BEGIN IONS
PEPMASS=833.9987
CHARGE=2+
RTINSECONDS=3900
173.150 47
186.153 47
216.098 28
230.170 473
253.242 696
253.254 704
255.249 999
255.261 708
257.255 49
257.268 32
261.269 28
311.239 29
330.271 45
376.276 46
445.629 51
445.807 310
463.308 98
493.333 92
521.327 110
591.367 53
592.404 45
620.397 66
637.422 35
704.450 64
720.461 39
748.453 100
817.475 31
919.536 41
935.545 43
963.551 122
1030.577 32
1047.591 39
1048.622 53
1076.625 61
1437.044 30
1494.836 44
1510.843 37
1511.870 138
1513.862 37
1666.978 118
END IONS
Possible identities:
  K[TMT6plex]YVQSQLQSK[TMT6plex], 0.70
  [TMT6plex]-KYVQSQLQSK[TMT6plex], 0.25
The site of the modification is ambiguous.
Protein: Vitellogenin (MGAL_10B083961, A0A8B6F3S5)
Position in protein: 528-537
Peaks accounted for, assuming the first: {"230.170": "whole tag", "330.271": "a1", "376.276": "y1", "463.308": "y2", "493.333": "a2", "521.327": "b2", "591.367": "y3", "592.404": "a3", "620.397": "b3", "704.450": "y4", "720.461": "a4", "748.453": "b4", "817.475": "b5-H2O", "919.536": "y6", "935.545": "a6", "963.551": "b6", "1030.577": "y7-NH3", "1047.591": "y7", "1076.625": "b7", "1666.978": "precursor"}

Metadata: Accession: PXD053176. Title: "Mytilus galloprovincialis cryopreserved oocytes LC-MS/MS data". Species of origin: Mytilus galloprovincialis. Recorded for this sample: material: oocytes; multiplexed conditions: seawater control, DMSO 1.5 M, ethylene glycol 1.5 M, each cryoprotectant with flash freezing or monitored slow freezing; fraction: 5. Digestion: trypsin. The instrument used was LTQ Orbitrap Elite.